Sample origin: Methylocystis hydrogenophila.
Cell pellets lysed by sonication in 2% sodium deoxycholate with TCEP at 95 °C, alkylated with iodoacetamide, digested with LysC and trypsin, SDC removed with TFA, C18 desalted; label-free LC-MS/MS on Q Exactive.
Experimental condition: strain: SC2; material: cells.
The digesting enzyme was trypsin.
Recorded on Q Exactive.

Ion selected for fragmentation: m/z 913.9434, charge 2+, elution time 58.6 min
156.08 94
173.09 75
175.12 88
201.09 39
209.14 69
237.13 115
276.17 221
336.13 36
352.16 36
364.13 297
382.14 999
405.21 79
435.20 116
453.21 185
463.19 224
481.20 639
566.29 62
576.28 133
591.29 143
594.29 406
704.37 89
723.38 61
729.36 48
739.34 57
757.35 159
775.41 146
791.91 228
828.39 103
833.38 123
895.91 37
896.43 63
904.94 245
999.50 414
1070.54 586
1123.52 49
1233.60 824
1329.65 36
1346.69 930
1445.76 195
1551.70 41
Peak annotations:
y1	175.12
y2	276.17
y3	405.21
y4	591.29
y5	704.37
y6	775.41
y8	999.50
y9	1070.54
y10	1233.60
y11	1346.69
y12	1445.76
y12^2	723.38
y13^2	791.91
b3	382.14
b4	481.20
b5	594.29
b6	757.35
b7	828.39
b10	1123.52
b3-18	364.13
b4-18	463.19
b5-18	576.28
b6-18	739.34
a4	453.21
a5	566.29
a6	729.36
precursor-18^2	904.94
int(HV-28)	209.14
int(HV)	237.13
int(DHV)	352.16
Sequence: EDHVLYASHALWETR (prob. 99%)
Formula: C82H119N23O25; Explained intensity: 92%; Cleavages seen: 12 of 14; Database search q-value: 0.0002